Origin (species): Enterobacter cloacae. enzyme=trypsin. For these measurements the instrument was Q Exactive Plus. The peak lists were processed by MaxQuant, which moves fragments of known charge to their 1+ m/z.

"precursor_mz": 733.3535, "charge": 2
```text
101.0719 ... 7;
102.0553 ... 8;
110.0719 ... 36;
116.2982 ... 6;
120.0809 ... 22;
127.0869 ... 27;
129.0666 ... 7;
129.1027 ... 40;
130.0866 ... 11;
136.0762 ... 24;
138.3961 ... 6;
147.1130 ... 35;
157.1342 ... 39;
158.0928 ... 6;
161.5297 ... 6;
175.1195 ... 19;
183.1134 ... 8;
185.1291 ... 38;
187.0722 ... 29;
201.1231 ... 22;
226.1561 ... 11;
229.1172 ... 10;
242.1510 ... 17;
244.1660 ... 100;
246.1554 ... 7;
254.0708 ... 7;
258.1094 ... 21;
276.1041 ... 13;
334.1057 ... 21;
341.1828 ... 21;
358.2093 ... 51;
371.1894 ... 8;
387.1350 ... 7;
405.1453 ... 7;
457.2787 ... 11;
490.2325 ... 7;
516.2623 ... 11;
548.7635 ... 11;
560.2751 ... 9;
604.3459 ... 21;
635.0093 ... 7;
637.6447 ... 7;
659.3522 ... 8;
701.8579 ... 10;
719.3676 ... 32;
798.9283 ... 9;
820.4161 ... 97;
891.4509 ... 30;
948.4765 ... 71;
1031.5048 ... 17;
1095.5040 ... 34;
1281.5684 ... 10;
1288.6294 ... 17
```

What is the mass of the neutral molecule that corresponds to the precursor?
Evaluating 2 × (m/z − 1.00728) gives 1464.692 Da.

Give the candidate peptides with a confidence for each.
  LAGEM[+15.9949]GATDFVNPK - 99%

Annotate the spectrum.
mz,ion
101.0719,internal-AG-CO
102.0553,Imm-E
120.0809,Imm-F
129.0666,internal-AG
129.1027,y1-H2O
130.0866,y1-NH3
147.1130,y1
157.1342,a2
185.1291,b2
187.0722,internal-GE
226.1561,y2-H2O
242.1510,b3
244.1660,y2
258.1094,internal-AGE
334.1057,internal-GEM[+15.9949]
341.1828,y3-NH3
358.2093,y3
371.1894,b4
405.1453,internal-AGEM[+15.9949]
457.2787,y4
604.3459,y5
719.3676,y6
820.4161,y7
891.4509,y8
948.4765,y9
1095.5040,y10
1281.5684,y12

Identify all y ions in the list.
y1, y2, y3, y4, y5, y6, y7, y8, y9, y10 and y12.

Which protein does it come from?
S-(hydroxymethyl)glutathione dehydrogenase (DP202_05225, A0A330GP00), residues 226 to 239; number of other genes with the same peptide: 9.